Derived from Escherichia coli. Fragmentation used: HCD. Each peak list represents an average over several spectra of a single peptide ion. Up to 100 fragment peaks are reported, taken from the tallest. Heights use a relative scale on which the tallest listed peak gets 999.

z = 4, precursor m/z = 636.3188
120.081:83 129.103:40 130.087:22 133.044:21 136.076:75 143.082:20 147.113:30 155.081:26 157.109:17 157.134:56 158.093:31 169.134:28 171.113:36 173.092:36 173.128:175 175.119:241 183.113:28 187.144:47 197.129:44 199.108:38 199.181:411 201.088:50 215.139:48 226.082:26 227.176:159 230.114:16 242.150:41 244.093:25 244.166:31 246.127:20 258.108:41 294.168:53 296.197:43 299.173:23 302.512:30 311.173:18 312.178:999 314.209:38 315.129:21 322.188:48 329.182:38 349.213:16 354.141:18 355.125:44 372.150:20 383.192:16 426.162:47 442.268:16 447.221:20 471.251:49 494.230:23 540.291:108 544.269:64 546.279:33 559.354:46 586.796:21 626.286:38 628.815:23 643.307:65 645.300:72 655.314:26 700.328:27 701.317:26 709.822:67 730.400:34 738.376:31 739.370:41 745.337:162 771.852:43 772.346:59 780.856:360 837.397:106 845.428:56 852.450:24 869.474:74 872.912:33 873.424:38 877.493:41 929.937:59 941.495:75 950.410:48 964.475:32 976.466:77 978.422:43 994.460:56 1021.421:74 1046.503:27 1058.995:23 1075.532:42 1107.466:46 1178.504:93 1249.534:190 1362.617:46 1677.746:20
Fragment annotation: {"immonium F": 120.081, "internal AA": 143.082, "y1-H2O": 157.109, "y1-NH3": 158.093, "internal AE-CO": 173.092, "y1": 175.119, "a2": 199.181, "internal AE": 201.088, "internal EN-H2O": 226.082, "b2": 227.176, "internal QE-CO": 230.114, "internal LQ": 242.150, "internal EN": 244.093, "internal QE": 258.108, "y2-H2O": 294.168, "b3-H2O": 296.197, "internal NAI": 299.173, "internal SLQ-H2O": 311.173, "y2": 312.178, "b3": 314.209, "internal ENA": 315.129, "internal SLQ": 329.182, "internal QEN-H2O": 354.141, "internal QEN": 372.150, "internal ISLQ": 442.268, "y4": 540.291, "y8^2": 544.269, "y10^2": 645.300, "y5": 655.314, "y11^2": 709.822, "y12^2": 745.337, "y13-H2O^2": 771.852, "y13-NH3^2": 772.346, "y13^2": 780.856, "y14^2": 837.397, "b8-NH3": 852.450, "b8": 869.474, "y15^2": 872.912, "y15^2 M+1": 873.424, "y16^2": 929.937, "y17^2": 994.460}
Call: IISLQENAIAAESDRFEDLDHR
P(correct): 99%
Elemental formula: C108H172N32O39
Matched intensity: 62%
Cleavages seen: 15 of 21